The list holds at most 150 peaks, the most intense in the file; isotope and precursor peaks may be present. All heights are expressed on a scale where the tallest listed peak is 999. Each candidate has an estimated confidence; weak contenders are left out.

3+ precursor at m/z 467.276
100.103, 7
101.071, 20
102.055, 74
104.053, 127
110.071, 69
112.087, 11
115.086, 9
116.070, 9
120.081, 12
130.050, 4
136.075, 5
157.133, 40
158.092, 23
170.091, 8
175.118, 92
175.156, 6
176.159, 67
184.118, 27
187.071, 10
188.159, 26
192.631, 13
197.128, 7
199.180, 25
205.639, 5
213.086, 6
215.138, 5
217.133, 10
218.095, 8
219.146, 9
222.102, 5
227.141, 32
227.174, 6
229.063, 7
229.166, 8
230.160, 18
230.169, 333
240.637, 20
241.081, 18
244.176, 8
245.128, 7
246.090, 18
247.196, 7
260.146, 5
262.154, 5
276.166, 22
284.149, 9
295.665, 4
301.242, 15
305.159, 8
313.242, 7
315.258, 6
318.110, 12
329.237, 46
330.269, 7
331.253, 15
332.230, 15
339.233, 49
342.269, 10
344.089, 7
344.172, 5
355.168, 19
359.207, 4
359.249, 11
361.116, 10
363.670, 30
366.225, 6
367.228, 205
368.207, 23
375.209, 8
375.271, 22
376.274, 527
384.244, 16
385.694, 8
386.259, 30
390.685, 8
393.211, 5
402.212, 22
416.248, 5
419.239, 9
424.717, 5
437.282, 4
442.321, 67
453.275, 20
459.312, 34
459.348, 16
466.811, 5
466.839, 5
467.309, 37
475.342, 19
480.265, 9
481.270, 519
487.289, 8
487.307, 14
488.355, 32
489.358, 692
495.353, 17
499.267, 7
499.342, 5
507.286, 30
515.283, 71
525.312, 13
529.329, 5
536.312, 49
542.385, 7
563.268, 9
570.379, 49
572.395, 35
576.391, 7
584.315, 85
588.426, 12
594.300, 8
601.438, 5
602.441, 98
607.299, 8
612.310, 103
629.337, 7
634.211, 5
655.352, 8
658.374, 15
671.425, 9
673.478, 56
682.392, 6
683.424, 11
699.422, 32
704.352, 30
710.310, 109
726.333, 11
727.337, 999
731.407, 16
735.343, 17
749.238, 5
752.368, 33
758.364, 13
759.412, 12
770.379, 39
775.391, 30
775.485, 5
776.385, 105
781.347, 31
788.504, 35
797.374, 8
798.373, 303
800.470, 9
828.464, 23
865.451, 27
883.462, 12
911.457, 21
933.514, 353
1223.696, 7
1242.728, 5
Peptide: [TMT6plex]-HNMDAILK[TMT6plex] (0.99)
Modified residues: a TMT 6/10/11-plex tag on the N-terminus and a TMT 6/10/11-plex tag on K8
Calculated monoisotopic mass: 1398.8059 Da
Fragment matches: 104.053 is M immonium, 110.071 is H immonium, 184.118 is b1^2, 187.071 is DA internal, 199.180 is IL-CO internal, 218.095 is NM-CO internal, 227.174 is IL internal, 230.169 is whole tag, 246.090 is NM internal, 318.110 is MDA internal, 339.233 is a1, 355.168 is b4-H2O^2, 359.249 is y1-NH3, 361.116 is NMD internal, 367.228 is b1, 376.274 is y1, 390.685 is b5-H2O^2, 453.275 is a2, 481.270 is b2, 489.358 is y2, 584.315 is a3, 594.300 is b3-H2O, 602.441 is y3, 612.310 is b3, 673.478 is y4, 710.310 is b4-NH3, 727.337 is b4, 770.379 is a5, 781.347 is b5-NH3, 788.504 is y5, 798.373 is b5, 883.462 is a6, 911.457 is b6

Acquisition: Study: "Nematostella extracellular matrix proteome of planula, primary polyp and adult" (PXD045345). Species: Nematostella vectensis. Recorded for this sample: material: decellularized mesoglea (extracellular matrix). Proteins were subjected to digestion with trypsin. Instrument = Q Exactive.